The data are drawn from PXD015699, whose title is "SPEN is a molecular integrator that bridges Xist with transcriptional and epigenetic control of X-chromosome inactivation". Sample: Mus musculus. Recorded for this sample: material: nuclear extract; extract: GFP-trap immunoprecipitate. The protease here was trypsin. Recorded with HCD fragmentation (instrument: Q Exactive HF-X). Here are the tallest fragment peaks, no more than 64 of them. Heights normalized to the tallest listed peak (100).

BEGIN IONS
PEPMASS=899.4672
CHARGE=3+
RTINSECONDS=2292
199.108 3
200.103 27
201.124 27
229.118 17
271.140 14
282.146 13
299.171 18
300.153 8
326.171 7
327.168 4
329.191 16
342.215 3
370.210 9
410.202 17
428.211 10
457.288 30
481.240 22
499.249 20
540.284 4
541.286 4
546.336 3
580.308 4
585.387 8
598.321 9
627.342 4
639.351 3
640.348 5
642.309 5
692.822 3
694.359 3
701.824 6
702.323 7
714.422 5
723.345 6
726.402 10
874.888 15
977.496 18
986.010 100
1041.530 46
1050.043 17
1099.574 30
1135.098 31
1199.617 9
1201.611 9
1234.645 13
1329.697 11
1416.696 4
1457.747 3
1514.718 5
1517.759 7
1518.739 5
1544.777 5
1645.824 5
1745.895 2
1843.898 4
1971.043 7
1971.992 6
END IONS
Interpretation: EVAQAVQPEVTSQGTNITEEKPGRK (99%)
Elemental formula: C113H190N34O42
Calculated monoisotopic mass: 2695.3777 Da
Error: +0.8 ppm
Backbone bonds with an ion: 13 of 24
Residues the ladder does not order: E1-V2, P8-V10, G14-E19, P22-K25
Labelled peaks: 986.01 (y18++), 1041.53 (y19-NH3++), 1135.10 (y21++), 1099.57 (y20++), 457.29 (y4), 201.12 (a2), 200.10 (int(AQ)), 481.24 (b5-H2O), 499.25 (b5), 977.50 (y18-NH3++), 299.17 (int(VAQ)), 410.20 (b4-H2O), 229.12 (b2), 1050.04 (y19++), 271.14 (int(AQA)), 1234.65 (y23++), 282.15 (b3-H2O), 1329.70 (y12), 428.21 (b4), 598.32 (b6), 370.21 (int(VAQA)), 300.15 (b3), 585.39 (y5), 326.17 (int(PEV)), 1971.04 (y18), 714.42 (y6), 1645.82 (y15), 1544.78 (y14), 642.31 (int(PEVTSQ)), 580.31 (b6-H2O), 1457.75 (y13)